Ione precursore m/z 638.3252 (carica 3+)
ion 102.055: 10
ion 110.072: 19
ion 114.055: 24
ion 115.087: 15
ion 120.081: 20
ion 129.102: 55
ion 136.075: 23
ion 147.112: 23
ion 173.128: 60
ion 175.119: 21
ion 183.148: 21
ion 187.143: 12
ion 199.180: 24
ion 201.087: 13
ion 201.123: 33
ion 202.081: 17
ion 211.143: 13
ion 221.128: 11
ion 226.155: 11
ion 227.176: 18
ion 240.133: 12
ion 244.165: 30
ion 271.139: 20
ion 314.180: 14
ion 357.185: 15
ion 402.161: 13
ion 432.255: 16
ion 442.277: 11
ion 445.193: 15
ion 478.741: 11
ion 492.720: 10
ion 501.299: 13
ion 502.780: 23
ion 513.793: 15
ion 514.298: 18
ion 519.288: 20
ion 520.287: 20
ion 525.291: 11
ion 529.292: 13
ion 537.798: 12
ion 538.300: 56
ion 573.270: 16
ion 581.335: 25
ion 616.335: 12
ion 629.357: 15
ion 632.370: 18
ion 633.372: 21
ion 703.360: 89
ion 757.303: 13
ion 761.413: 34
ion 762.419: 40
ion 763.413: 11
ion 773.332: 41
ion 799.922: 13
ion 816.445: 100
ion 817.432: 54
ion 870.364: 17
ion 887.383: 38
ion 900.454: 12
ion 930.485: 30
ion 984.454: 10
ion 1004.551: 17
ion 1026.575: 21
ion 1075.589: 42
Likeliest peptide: [Acetyl]-ASNSEK[GG]NPLLSDEKPK
Assignment confidence: 99%
Molecular formula: C80H133N23O31; Precursor mass error: -0.0 ppm; Intensity explained: 37%; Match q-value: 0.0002; Order not fixed by the main ion series: E5-N7, E13-K14
Peaks accounted for: 102.055 is imm E, 114.055 is b(1), 129.102 is y(1)-H2O, 147.112 is y(1), 201.087 is b(2), 226.155 is y(2)-H2O, 244.165 is y(2), 402.161 is b(4), 445.193 is int LSDE, 492.720 is b(8)^2+, 501.299 is y(4), 513.793 is y(9)^2+, 514.298 is y(9)^2+ isotope, 616.335 is y(5), 703.360 is y(6), 799.922 is y(13)^2+, 816.445 is y(7), 870.364 is b(7)-NH3, 887.383 is b(7), 900.454 is y(15)^2+, 1026.575 is y(9)

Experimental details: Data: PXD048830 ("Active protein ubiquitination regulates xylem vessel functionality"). The sample was sourced from Arabidopsis thaliana. Experimental condition: material: seedling; treatment: dexamethasone (DEX); dose: 10 uM; time: 6 h; medium: Murashige and Skoog medium; extract: ubiquitin remnant (K-ε-GG) peptide immunoprecipitation. Cleavage enzyme: trypsin. The fragmentation method was HCD, and the measurements were made on Q Exactive Plus.